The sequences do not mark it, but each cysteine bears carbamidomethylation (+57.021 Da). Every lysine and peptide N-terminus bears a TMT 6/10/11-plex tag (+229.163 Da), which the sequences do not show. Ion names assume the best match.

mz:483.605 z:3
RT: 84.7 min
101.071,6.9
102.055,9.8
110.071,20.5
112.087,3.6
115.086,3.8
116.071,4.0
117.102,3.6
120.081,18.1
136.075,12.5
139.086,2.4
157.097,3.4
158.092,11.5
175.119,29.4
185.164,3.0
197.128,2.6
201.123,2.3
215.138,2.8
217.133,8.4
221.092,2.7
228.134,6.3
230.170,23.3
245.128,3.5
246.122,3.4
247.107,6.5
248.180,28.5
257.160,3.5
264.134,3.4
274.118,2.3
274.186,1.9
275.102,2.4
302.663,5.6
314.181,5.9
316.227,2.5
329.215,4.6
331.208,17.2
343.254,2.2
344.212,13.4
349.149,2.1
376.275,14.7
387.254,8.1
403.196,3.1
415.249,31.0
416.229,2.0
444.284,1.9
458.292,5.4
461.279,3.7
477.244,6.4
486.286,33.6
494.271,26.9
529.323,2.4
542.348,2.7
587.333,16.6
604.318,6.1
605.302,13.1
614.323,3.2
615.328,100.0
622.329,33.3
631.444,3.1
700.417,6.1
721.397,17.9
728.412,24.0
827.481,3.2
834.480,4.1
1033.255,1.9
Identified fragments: {"175.119": "y1+ +R", "274.186": "y2+ +V", "331.208": "y3+ +G", "494.271": "y4+ +Y", "622.329": "y5+ +Q", "721.397": "y6+ +V", "834.480": "y7+ +I", "344.212": "b1+ +N", "415.249": "b2+ +A", "486.286": "b3+ +A", "615.328": "b4+ +E", "728.412": "b5+ +I", "827.481": "b6+ +V", "158.092": "y1-NH3+", "257.160": "y2-NH3+", "314.181": "y3-NH3+", "477.244": "y4-NH3+", "605.302": "y5-NH3+", "387.254": "a2+", "458.292": "a3+", "587.333": "a4+", "700.417": "a5+", "157.097": "int(GV)", "221.092": "int(YG)", "228.134": "int(VQ)", "349.149": "int(QYG)", "101.071": "imm Q", "102.055": "imm E", "112.087": "imm R-NH3", "136.075": "imm Y", "230.170": "tag ion"}
Suggested sequence: NAAEIVQYGVR
Certainty: 99%
Next best: none found
Matched intensity: 73%
Taxon: Mus musculus

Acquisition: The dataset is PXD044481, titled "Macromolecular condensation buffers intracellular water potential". This sample is of Mus musculus origin. The sample: material: primary lung fibroblasts; tmt channels: control, hypoosmotic, hyperosmotic, low temperature, high temperature (duplicates) mixed in one run. Peptides were generated by digestion with trypsin. The measurements used Q Exactive as the mass spectrometer and HCD for fragmentation.